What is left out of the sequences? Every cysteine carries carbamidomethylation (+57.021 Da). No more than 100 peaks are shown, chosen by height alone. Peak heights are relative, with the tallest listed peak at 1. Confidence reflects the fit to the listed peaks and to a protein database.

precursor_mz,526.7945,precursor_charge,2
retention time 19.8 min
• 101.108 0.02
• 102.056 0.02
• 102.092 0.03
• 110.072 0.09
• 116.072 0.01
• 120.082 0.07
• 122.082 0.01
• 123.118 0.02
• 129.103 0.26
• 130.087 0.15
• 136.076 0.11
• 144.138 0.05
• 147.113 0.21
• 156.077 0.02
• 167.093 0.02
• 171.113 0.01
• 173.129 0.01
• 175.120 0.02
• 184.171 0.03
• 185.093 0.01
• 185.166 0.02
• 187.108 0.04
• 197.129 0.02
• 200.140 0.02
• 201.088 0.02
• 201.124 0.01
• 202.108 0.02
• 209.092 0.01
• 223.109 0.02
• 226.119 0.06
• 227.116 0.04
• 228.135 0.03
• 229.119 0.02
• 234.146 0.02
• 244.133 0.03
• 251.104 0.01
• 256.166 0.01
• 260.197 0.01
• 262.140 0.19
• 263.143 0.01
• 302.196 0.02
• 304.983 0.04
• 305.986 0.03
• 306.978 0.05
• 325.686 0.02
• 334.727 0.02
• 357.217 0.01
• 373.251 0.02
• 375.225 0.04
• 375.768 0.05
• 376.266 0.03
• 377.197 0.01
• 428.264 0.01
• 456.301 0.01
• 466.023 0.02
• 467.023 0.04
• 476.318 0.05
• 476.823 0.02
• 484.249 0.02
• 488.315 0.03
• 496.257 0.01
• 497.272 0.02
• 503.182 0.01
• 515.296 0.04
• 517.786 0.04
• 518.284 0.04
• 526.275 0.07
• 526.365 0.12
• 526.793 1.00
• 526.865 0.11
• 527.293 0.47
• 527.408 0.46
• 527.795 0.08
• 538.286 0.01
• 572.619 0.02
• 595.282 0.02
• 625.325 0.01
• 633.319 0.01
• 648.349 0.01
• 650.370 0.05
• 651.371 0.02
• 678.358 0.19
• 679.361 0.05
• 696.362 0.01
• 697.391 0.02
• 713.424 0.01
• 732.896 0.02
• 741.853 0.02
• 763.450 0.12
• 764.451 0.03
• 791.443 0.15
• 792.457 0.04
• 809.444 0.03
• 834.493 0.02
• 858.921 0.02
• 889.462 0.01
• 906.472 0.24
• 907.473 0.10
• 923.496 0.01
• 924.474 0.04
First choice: SRLASYLDK (0.99)
Modified residues: none
Molecular formula: C46H77N13O15
Calculated monoisotopic mass: 1051.5662 Da
Mass error: +7.8 ppm
Share of listed intensity explained: 62%
Bonds covered: 7 of 8
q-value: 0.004
Source protein: Keratin, type I cytoskeletal 9 (KRT9, P35527)
Residues: 162-170
Species: Homo sapiens
Measured neutral mass: 1051.574 Da
Stretches of unproven order: S1-R2
Assignments: 101.108 is immonium K; 129.103 is y1-H2O; 130.087 is y1-NH3; 136.076 is immonium Y; 147.113 is y1; 201.124 is int(LD-CO); 223.109 is int(SY-CO); 227.116 is b2-NH3; 229.119 is int(LD); 244.133 is y2-H2O; 251.104 is int(SY); 262.140 is y2; 263.143 is y2+i; 357.217 is y3-H2O; 375.225 is y3; 428.264 is b4; 515.296 is b5; 517.786 is precursor-H2O^2; 518.284 is precursor-H2O^2+i; 526.793 is precursor^2; 527.293 is precursor^2+i; 527.795 is precursor^2+2i; 538.286 is y4; 625.325 is y5; 678.358 is b6; 679.361 is b6+i; 696.362 is y6; 763.450 is a7; 764.451 is a7+i; 791.443 is b7; 809.444 is y7; 906.472 is b8; 907.473 is b8+i

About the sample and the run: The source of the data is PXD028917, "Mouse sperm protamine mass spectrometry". The sample analysed here came from Mus musculus. Conditions of this sample: material: sperm; extract: acid-extracted protein, gel band of protamine 1 and 2. Peptides were produced with trypsin as the protease. Mass spectrometer used: Q Exactive.